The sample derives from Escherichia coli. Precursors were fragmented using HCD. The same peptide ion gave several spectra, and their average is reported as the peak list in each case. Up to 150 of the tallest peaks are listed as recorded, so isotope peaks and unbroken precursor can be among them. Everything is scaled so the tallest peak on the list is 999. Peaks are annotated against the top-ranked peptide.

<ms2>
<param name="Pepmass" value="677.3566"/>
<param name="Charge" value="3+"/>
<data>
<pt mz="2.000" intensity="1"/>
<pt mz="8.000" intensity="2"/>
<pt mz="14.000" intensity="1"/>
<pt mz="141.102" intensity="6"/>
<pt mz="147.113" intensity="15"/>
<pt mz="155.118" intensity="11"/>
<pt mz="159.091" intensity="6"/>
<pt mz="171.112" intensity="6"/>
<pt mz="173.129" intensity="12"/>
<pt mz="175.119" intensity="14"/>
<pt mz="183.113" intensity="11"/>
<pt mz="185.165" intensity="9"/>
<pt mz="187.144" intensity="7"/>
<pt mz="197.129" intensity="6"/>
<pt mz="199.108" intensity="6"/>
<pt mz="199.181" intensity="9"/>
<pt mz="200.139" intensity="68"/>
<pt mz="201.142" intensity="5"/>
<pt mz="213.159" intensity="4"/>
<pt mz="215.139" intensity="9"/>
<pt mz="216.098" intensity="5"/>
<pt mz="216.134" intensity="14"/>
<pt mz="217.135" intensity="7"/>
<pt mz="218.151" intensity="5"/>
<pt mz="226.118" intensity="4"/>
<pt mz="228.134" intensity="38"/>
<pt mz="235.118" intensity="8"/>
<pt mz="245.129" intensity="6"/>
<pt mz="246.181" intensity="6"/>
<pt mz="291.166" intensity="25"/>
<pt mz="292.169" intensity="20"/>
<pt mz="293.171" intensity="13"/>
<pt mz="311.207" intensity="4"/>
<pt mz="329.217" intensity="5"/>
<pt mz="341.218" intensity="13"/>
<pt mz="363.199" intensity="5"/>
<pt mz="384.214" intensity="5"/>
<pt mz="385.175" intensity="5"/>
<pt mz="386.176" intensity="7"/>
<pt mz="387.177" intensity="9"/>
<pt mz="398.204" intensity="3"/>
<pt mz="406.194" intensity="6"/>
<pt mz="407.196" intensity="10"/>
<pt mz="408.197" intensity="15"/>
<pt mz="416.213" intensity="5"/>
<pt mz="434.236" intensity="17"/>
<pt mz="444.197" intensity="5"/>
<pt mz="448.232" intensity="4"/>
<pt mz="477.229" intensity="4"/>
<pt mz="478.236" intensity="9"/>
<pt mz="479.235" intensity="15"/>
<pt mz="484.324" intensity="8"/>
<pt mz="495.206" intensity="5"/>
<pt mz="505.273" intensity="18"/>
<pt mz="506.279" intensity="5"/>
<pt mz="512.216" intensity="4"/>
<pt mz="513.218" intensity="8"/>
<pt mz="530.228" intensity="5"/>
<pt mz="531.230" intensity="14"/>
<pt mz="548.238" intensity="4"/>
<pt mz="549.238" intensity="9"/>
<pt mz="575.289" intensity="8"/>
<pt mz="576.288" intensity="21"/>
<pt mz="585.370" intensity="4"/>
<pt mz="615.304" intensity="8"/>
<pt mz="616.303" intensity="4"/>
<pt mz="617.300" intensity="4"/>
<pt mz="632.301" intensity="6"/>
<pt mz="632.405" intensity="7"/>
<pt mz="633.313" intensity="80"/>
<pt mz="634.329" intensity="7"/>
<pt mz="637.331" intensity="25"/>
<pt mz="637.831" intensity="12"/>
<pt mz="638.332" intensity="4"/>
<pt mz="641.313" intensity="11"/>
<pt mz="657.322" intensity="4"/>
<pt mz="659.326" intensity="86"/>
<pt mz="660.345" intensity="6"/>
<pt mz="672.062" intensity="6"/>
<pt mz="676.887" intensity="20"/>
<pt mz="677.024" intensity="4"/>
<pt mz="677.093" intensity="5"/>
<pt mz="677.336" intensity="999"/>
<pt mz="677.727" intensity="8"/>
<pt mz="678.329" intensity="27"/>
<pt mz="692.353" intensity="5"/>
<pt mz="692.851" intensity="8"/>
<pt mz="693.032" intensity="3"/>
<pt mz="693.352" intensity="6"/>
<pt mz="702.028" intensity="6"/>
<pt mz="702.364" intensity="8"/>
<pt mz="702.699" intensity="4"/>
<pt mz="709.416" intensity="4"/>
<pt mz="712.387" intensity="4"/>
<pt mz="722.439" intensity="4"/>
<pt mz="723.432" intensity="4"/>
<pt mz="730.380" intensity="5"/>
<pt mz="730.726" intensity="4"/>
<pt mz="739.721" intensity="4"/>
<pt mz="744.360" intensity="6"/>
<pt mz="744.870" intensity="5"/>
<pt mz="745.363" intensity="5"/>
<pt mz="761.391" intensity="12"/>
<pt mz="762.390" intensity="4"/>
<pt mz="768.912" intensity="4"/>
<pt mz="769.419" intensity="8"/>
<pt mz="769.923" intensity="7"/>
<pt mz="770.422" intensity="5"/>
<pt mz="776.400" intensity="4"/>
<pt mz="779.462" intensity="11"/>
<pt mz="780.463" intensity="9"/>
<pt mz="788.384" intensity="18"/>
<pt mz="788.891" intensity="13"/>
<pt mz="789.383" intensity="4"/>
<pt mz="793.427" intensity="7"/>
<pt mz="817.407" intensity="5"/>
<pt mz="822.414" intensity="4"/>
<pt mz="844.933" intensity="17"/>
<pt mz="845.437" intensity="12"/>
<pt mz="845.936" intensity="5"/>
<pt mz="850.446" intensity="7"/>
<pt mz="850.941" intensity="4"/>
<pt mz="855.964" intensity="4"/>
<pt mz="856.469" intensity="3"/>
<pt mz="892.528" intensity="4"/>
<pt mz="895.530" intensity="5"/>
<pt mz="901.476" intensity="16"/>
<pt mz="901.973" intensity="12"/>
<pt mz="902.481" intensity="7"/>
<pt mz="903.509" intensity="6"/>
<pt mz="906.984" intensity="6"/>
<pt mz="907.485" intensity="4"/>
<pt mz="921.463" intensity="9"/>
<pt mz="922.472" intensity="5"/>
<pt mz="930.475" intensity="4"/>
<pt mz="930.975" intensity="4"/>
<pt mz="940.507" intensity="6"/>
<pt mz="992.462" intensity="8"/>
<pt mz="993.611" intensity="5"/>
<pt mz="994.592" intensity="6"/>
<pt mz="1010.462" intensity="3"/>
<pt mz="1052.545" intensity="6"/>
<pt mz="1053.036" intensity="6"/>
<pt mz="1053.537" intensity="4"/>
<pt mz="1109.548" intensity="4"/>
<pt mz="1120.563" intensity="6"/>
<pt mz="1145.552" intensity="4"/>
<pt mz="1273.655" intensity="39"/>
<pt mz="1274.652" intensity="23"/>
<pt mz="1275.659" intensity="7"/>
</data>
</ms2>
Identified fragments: y1 147.113 | Imm-W 159.091 | y2 246.181 | y11^2 637.331 | y11^2 M+1 637.831 | y11^2 M+2 638.332 | y12-18^2 692.353 | y12-17^2 692.851 | y12-17^2 M+1 693.352 | y15^2 844.933 | y15^2 M+1 845.437 | y15^2 M+2 845.936 | y16^2 901.476 | y16^2 M+1 901.973 | y16^2 M+2 902.481 | y7 903.509 | b11-18 1109.548 | y11 1273.655 | y11 M+1 1274.652 | y11 M+2 1275.659
Assignment: N[Deamidated]IILSSQPGTDDRVTWVK
Reliability: 90%
Competing matches: n/a
Modifications: deamidation on N1
Molecular formula: C89H144N24O30
Protein's organism: Escherichia coli